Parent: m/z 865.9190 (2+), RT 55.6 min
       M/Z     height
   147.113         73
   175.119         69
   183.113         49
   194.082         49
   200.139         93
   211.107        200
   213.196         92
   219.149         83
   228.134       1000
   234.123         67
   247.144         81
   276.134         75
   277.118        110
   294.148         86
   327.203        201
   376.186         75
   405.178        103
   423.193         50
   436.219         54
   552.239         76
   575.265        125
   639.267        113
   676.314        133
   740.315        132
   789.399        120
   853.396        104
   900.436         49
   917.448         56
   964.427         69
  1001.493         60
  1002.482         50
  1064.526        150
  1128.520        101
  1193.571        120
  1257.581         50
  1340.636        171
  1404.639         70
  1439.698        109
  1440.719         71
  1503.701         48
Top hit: VQVFEFQLTSEEM[Oxidation]K
Conf.: 99%
Molecular formula: C77H119N17O26S | Mass error: +0.1 ppm | Share of listed intensity explained: 85% | Bonds covered: 11 of 13 | Observed mass: 1729.823 Da
Fragment ions: y1 147.113, a2 200.139, b2-NH3 211.107, int VF-CO 219.149, b2 228.134, int VF 247.144, int FQ 276.134, y2-NH3 277.118, y2 294.148, b3 327.203, int VFE 376.186, y3-H2O 405.178, y3 423.193, y4 552.239, y5-CH4SO 575.265, y5 639.267, y6-CH4SO 676.314, y6 740.315, y7-CH4SO 789.399, y7 853.396, y8-NH3 964.427, y9-CH4SO 1064.526, y9 1128.520, y10-CH4SO 1193.571, y10 1257.581, y11-CH4SO 1340.636, y11 1404.639, y12-CH4SO 1439.698, y12 1503.701

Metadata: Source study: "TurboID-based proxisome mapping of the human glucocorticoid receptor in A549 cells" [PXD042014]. Organism(s): Homo sapiens. The sample was digested using trypsin. How were the spectra acquired? On Q Exactive HF, using HCD.